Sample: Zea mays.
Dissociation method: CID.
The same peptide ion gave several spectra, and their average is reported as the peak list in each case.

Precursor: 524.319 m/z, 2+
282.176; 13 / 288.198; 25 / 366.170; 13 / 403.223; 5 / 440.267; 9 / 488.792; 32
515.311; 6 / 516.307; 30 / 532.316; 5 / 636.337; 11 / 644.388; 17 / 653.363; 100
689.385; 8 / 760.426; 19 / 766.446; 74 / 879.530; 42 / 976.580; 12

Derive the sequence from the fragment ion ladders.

Taking the precursor at m/z 524.319 with its charge of 2+, we get a neutral mass of 1046.623 Da.

From a start of water plus a proton (19.018), the y ions read from the C-terminal end:
y2 288.198: +269.180 = possibly L/I + R (order not shown)
y3 403.223: +115.025 = D
y4 516.307: +113.084 = L/I
y5 653.363: +137.056 = H
y6 766.446: +113.083 = L/I
y7 879.530: +113.084 = L/I
y8 976.580: +97.050 = P
From the last y ion up to MH+: 71.05 = A

Start at 1.007 (a proton) and follow the b series from the N-terminus:
b? 282.176: +281.169 = an unread stretch
b? 532.316: +250.140 = possibly H + L/I (order not shown)
b? 760.426: +228.110 = possibly D + L/I, or E + V, or M + P (order not shown)
Remaining mass between the last b ion and MH+ - H2O: 269.19 = possibly L/I + R (order not shown)

These singly charged ions give only part of the sequence: APLLHLD[gap 269.180]. Each L may be isoleucine.

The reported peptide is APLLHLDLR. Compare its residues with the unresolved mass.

The gap of 269.180 is LR, calculated 269.185.
Whole peptide: calculated 1046.624 Da, measured 1046.623.

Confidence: 0.99
Peaks accounted for:
m/z 282.176: b3+
m/z 288.198: y2+
m/z 366.170: int. HLD
m/z 403.223: y3+
m/z 440.267: y7++
m/z 488.792: y8++
m/z 515.311: precursor-H2O++
m/z 516.307: y4+
m/z 532.316: b5+
m/z 636.337: y5-NH3+
m/z 653.363: y5+
m/z 689.385: int. PLLHLD
m/z 760.426: b7+
m/z 766.446: y6+
m/z 879.530: y7+
m/z 976.580: y8+